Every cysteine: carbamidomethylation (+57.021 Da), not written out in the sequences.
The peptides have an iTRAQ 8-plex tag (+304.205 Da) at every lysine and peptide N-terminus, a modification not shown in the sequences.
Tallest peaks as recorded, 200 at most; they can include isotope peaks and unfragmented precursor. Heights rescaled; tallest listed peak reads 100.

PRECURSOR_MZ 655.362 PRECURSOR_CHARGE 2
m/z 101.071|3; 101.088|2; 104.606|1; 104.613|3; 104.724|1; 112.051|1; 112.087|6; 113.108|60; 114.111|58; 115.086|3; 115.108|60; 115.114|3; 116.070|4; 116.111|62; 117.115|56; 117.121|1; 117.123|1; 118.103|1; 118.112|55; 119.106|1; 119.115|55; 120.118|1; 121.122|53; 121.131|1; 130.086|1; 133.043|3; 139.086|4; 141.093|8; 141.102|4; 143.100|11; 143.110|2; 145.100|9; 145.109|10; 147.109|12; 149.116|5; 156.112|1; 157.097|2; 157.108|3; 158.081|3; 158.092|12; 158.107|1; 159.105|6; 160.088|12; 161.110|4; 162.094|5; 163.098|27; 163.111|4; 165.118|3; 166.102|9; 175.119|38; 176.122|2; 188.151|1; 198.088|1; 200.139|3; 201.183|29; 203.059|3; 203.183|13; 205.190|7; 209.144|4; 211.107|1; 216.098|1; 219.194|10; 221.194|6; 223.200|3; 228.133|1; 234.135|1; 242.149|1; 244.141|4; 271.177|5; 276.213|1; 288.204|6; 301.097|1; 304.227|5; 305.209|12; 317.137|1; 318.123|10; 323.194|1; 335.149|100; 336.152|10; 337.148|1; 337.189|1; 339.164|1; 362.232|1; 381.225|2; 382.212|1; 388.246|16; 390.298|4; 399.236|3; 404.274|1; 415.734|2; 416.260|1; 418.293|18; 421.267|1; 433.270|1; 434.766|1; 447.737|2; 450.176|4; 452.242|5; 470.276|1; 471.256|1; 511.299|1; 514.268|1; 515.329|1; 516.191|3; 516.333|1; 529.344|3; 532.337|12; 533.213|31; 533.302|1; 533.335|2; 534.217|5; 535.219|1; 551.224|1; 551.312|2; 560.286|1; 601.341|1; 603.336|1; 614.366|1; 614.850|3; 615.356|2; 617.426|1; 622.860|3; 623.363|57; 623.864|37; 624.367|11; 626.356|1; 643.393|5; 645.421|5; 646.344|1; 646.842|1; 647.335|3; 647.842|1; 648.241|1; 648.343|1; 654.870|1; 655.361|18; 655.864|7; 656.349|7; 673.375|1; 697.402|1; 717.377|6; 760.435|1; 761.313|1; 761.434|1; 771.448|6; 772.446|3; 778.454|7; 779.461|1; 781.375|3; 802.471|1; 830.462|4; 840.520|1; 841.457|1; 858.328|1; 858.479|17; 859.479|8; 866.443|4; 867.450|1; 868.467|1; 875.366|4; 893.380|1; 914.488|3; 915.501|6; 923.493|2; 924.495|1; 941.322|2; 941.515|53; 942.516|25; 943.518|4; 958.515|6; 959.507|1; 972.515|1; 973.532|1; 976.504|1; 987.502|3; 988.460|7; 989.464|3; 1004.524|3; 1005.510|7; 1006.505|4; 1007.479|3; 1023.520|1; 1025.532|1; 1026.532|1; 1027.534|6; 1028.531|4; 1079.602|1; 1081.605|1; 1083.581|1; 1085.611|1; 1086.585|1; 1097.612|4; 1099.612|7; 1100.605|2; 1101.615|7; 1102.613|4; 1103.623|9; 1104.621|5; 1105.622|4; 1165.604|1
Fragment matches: 116.111 reporter, 115.108 reporter, 113.108 reporter, 114.111 reporter, 623.363 precursor-CH4SO²⁺, 117.115 reporter, 119.115 reporter, 118.112 reporter, 121.122 reporter, 175.119 y1, 623.864 precursor-CH4SO²⁺ 13C, 655.361 precursor²⁺, 858.479 y7, 158.092 y1-NH3, 624.367 precursor-CH4SO²⁺ 13C2, 859.479 y7 13C, 1005.510 b6-NH3, 655.864 precursor²⁺ 13C, 288.204 y2, 771.448 y6, 112.087 imm(R-NH3), 452.242 b1, 271.177 y2-NH3, 643.393 y5, 1006.505 b6-NH3 13C, 830.462 b5-CH4SO, 101.071 imm(Q), 399.236 y3-NH3, 772.446 y6 13C, 115.114 reporter, 781.375 b4, 157.108 y1-H2O, 529.344 y4, 1004.524 b6-H2O, 176.122 y1 13C, 118.103 reporter, 646.842 precursor-NH3²⁺, 603.336 b3-CH4SO, 416.260 y3, 841.457 y7-NH3, 120.118 reporter, 626.356 y5-NH3, 119.106 reporter, 117.121 reporter
Best hit: M(ox)SQNLQLR
Reliability: 90%
Runners-up: none
Modified residues: oxidation on M1
Elemental formula: C47[13C]7H96N17[15N]O17S
Theoretical neutral mass: 1308.7127 Da
Explained intensity: 49%
Bonds covered: 7 of 7
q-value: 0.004
Source protein: Aspartate--tRNA(Asp/Asn) ligase (aspS, B0JNW9)
Residues the ladder does not order: none

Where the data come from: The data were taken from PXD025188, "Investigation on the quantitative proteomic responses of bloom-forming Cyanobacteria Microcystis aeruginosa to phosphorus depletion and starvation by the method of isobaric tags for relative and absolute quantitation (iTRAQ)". Sampled organism(s): Microcystis aeruginosa. The study asks how phosphorus limitation changes the proteome of the bloom-forming cyanobacterium Microcystis aeruginosa FACHB-905 and its microcystin production. Cultures were grown for 7 days at 5.4, 0.054 or 0 mg/L phosphorus, and biological replicates were combined in one 8-plex iTRAQ experiment. The runs are the 15 SCX fractions of that single labelled mixture. Sample details: strain: FACHB-905; material: cells; medium: BG-11 with varied phosphorus; time: 7 days; mixed conditions: phosphorus 5.4 mg/L (2 replicates), 0.054 mg/L (3 replicates), 0 mg/L (3 replicates); fraction: SCX fraction 6. Protease: trypsin. Mass spectrometer: Q Exactive HF. Fragmentation method: HCD.